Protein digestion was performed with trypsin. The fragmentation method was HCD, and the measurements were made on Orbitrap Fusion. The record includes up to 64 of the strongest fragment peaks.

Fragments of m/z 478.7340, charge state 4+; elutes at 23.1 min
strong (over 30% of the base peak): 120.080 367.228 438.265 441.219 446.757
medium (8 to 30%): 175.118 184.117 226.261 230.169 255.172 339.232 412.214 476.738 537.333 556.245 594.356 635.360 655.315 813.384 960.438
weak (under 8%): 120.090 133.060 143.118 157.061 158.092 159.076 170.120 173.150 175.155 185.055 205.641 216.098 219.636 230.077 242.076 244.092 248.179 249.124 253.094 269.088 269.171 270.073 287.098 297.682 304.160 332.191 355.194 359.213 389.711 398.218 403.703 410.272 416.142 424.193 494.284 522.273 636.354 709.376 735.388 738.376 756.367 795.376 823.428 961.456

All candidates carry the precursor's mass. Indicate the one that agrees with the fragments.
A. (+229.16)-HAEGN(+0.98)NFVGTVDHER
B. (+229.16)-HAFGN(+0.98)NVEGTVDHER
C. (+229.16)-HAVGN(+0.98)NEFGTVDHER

Pick C, (+229.16)-HAVGN(+0.98)NEFGTVDHER. b and y ions matched: 11 for A, 12 for B and 21 for C.

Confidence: 95%
Peak assignments:
175.118  y1
304.160  y2
441.219  y3
556.245  y4
655.315  y5
756.367  y6
813.384  y7
960.438  y8
367.228  b1
184.117  b1²⁺
438.265  b2
219.636  b2²⁺
537.333  b3
269.171  b3²⁺
594.356  b4
297.682  b4²⁺
709.376  b5
355.194  b5²⁺
823.428  b6
412.214  b6²⁺
476.738  b7²⁺
158.092  y1-NH3
424.193  y3-NH3
795.376  y7-H2O
403.703  b6-NH3²⁺
339.232  a1
410.272  a2
159.076  int(GT)
216.098  int(NE-CO)
230.077  int(N(+0.98)N)
244.092  int(NE)
253.094  int(DH)
287.098  int(GN(+0.98)N)
416.142  int(GN(+0.98)NE)
120.080  Imm-F
230.169  cleaved tag